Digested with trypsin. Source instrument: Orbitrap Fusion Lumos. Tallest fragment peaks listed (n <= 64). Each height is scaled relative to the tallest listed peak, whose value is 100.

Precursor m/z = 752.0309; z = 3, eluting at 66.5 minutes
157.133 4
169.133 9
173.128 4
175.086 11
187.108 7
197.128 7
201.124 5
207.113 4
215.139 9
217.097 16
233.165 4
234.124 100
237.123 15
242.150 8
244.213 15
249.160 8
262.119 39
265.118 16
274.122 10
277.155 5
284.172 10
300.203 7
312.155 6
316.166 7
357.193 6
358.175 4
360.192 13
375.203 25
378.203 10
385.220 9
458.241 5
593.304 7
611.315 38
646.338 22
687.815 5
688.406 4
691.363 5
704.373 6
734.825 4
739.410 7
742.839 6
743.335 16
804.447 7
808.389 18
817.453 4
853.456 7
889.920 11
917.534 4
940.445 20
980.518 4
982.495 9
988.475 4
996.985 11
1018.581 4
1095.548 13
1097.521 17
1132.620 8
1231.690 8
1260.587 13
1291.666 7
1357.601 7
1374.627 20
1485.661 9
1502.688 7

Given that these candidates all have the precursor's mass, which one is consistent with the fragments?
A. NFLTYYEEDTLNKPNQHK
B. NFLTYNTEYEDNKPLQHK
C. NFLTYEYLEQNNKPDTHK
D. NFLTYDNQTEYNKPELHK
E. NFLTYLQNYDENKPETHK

Select E (NFLTYLQNYDENKPETHK). Matching b and y ions: 7 for A, 7 for B, 8 for C, 7 for D and 17 for E.

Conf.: 99%
Annotated peaks:
int. LT-H2O: 197.128
int. LT: 215.139
a2: 234.124
int. TY-CO: 237.123
int. LQ: 242.150
int. YL-CO: 249.160
b2: 262.119
int. TY: 265.118
int. YL: 277.155
y2: 284.172
b3-H2O: 357.193
b3-NH3: 358.175
int. LTY-H2O: 360.192
b3: 375.203
int. LTY: 378.203
y3: 385.220
b4-H2O: 458.241
y5-H2O: 593.304
y5: 611.315
y11++: 687.815
y6: 739.410
y12-H2O++: 742.839
y12-NH3++: 743.335
y13++: 808.389
y7: 853.456
y14++: 889.920
y15++: 940.445
y8: 982.495
y16-NH3++: 988.475
y16++: 996.985
y9: 1097.521
y10: 1260.587
y11-NH3: 1357.601
y11: 1374.627
y12-NH3: 1485.661
y12: 1502.688